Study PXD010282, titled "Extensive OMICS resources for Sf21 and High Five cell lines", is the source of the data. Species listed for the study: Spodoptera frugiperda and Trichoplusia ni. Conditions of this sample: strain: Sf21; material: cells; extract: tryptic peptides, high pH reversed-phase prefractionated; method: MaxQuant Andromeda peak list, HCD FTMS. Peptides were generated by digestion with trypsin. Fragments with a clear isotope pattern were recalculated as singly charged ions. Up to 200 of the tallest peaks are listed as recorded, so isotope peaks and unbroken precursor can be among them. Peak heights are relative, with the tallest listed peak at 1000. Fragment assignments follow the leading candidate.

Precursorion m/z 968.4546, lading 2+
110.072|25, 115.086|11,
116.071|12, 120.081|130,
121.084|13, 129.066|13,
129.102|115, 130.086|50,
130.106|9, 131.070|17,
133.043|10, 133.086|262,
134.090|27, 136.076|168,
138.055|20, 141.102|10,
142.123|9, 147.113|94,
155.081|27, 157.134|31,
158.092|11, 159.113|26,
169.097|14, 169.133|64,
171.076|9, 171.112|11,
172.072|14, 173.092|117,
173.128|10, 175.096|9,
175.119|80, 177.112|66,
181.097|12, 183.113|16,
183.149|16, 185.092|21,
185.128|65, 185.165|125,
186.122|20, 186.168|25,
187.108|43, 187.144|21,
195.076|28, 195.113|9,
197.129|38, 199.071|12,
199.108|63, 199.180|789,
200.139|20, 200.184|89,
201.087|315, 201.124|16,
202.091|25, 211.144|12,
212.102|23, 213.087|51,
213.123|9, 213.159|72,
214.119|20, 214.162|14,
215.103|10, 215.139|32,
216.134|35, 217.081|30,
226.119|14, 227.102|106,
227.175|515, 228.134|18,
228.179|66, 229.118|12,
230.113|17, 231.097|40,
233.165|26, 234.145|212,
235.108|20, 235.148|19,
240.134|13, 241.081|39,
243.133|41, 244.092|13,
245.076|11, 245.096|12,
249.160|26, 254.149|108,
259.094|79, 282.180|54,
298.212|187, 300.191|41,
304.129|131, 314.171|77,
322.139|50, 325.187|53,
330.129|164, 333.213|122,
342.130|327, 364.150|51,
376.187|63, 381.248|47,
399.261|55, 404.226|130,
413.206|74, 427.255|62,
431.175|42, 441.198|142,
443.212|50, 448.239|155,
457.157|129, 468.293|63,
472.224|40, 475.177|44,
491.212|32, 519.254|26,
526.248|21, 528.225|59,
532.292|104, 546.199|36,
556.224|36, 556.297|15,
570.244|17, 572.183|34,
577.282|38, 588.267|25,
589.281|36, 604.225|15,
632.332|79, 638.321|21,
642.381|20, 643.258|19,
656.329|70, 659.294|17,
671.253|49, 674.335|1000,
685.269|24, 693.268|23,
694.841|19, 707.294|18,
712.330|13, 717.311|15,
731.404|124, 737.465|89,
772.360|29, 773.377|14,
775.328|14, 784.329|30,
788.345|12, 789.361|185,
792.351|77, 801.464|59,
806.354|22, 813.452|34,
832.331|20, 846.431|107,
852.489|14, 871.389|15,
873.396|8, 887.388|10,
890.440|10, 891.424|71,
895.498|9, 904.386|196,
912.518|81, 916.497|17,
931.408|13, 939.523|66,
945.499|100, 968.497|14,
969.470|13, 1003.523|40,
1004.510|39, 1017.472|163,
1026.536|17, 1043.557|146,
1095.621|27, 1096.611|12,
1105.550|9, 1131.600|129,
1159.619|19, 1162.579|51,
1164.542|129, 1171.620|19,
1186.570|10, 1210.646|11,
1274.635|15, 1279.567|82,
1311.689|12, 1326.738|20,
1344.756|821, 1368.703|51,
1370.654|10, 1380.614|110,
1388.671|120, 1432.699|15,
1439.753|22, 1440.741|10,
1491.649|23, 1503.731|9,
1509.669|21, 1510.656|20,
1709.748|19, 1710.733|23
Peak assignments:
m/z 674.335: y6
m/z 199.180: a2
m/z 227.175: b2
m/z 342.130: int. DPE
m/z 234.145: y2
m/z 904.386: y8
m/z 298.212: b3
m/z 789.361: y7
m/z 330.129: int. AEE
m/z 1017.472: y9
m/z 448.239: y4
m/z 441.198: int. LDDP
m/z 120.081: imm. F
m/z 1164.542: y10
m/z 457.157: int. DDPE
m/z 333.213: y3
m/z 129.102: y1-H2O
m/z 1380.614: y12
m/z 147.113: y1
m/z 200.184: a2 M+1
m/z 1279.567: y11
m/z 314.171: int. IAE
m/z 656.329: y6-H2O
m/z 228.179: b2 M+1
m/z 376.187: int. DFL
m/z 427.255: b4
m/z 399.261: a4
m/z 364.150: int. TDF
m/z 130.086: y1-NH3
m/z 443.212: int. IAEE
m/z 431.175: int. AEET
m/z 577.282: y5
m/z 216.134: y2-H2O
m/z 491.212: int. DFLD
m/z 1491.649: y13-H2O
m/z 1509.669: y13
m/z 235.148: y2 M+1
m/z 1709.748: y15
m/z 556.297: b5
m/z 121.084: imm. F M+1
m/z 130.106: y1-H2O M+1
Best candidate: LIAEETDFLDDPEDVSK (0.99)
PTMs: none | Molecular formula: C84H130N18O34 | Precursor mass error: -2.6 ppm | Intensity explained: 45% | Backbone bonds with an ion: 15 of 16 | Observed mass: 1934.895 Da